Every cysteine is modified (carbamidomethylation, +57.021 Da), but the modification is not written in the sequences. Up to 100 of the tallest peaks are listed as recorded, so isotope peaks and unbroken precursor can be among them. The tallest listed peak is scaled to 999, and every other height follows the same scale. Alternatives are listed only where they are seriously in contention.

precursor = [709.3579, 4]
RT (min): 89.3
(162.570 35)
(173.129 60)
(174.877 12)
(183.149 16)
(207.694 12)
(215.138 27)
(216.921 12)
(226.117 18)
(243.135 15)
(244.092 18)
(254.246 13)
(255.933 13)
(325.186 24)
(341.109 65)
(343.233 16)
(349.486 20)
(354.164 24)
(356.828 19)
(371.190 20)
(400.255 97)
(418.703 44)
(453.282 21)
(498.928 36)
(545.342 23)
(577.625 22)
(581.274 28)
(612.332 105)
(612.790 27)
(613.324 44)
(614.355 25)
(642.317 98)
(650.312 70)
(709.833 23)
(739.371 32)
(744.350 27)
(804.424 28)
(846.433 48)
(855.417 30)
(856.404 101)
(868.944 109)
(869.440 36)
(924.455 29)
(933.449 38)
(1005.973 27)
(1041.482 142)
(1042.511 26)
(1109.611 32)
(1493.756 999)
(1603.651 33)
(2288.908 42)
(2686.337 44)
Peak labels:
- y3, 343.233
- y4, 400.255
- y6, 612.332
- y8, 855.417
- y10, 1041.482
- y12²⁺, 642.317
- y14, 1493.756
- y17²⁺, 868.944
- b2, 243.135
- b3, 371.190
- b5, 613.324
- b7, 856.404
- y18-H2O²⁺, 924.455
- b3-NH3, 354.164
- a2, 215.138
- internal-DQ, 244.092
- internal-PLN, 325.186
- internal-PLNK, 453.282
- y17²⁺ M+1, 869.440
Peptide candidates:
1. LEQEIDQLESGVPLNKGENEPDGPVK - confident
Modified residues: none | Error: +1.5 ppm | Order not fixed by the main ion series: L1-E2, E4-I5, D6-Q7, L8-E9, S10-V12, P13-L14, N15-K16, G17-E18, N19-E20, P21-D22, P24-K26

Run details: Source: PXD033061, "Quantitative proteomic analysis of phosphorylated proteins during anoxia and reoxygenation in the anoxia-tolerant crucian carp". Sample species: Carassius carassius. Sample details: material: brain; extract: phosphopeptides (TiO2 enrichment). Protease for the digest: trypsin. The measurements were made on Q Exactive.